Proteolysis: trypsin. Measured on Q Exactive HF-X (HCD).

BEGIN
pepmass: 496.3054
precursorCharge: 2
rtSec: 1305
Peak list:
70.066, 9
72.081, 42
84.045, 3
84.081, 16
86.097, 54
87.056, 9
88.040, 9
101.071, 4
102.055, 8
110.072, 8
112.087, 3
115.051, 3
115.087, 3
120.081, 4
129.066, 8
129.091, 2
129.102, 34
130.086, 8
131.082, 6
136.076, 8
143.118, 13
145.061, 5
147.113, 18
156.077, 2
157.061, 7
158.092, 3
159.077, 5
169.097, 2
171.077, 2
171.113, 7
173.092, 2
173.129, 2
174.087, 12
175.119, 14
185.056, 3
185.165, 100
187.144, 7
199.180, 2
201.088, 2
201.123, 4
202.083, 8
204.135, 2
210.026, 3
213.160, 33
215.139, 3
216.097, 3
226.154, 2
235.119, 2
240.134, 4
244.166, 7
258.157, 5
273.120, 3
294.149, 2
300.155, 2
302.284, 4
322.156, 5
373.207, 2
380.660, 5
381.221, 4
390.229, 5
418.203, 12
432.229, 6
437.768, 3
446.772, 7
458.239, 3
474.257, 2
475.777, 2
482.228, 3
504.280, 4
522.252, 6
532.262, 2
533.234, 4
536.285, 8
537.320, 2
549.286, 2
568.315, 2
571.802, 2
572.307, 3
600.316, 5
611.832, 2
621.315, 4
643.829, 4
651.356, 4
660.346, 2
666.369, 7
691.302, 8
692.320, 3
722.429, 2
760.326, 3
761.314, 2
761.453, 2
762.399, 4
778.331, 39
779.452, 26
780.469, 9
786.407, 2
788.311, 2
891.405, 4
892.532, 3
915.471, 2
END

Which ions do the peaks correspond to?
147.113 y1, 381.221 y3, 537.320 y4, 666.369 y5, 779.452 y6, 390.229 y6^2+, 892.532 y7, 446.772 y7^2+, 213.160 b2, 129.102 y1-18, 130.086 y1-17, 437.768 y7-18^2+, 185.165 a2, 235.119 internal-PH, 70.066 imm P, 72.081 imm V, 84.045 imm E-18, 84.081 imm K-17, 86.097 imm L/I, 102.055 imm E, 110.072 imm H, 112.087 imm R-17

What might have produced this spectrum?
1) VIIERPHK (98%)

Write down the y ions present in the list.
y1, y3, y4, y5, y6 and y7.

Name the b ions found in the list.
b2.